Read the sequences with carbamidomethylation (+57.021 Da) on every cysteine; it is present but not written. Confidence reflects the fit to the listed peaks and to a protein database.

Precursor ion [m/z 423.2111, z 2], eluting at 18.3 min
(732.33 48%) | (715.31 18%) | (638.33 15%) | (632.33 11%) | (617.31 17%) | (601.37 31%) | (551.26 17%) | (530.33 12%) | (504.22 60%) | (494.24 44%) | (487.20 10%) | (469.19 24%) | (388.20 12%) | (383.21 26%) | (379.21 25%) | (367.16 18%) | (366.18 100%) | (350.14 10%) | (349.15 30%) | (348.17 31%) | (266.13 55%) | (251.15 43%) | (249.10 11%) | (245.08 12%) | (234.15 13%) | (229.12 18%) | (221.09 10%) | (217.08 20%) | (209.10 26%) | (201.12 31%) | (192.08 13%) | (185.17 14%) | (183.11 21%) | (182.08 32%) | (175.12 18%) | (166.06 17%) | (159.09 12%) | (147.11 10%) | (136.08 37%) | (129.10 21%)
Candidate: IDIHQGY
Conf.: 99%
Next best: none close
PTMs: none | Molecular formula: C38H56N10O12 | Intensity explained: 51% | Cleavages seen: 5 of 6 | Cleavage: one end was not made by the enzyme | Residues the ladder does not order: Q5-G6
Peak annotations: imm Y 136.08, y1 182.08, a2 201.12, y2-H2O 221.09, b2 229.12, y3-H2O 349.15, y3-NH3 350.14, DIH internal 366.18, y3 367.16, IHQ internal 379.21, y4-NH3 487.20, DIHQ internal 494.24, y4 504.22, y5 617.31, y6-NH3 715.31, y6 732.33

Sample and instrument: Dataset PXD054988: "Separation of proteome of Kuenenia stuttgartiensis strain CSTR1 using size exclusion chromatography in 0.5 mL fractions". The sample comes from Candidatus Kuenenia stuttgartensis. Conditions of this sample: run type: fraction series; strain: CSTR1; material: cell extract; extract: size exclusion fraction F4 (0.5 mL); fraction: F4. The sample was digested using trypsin. Instrument: Orbitrap Fusion (fragmentation by HCD).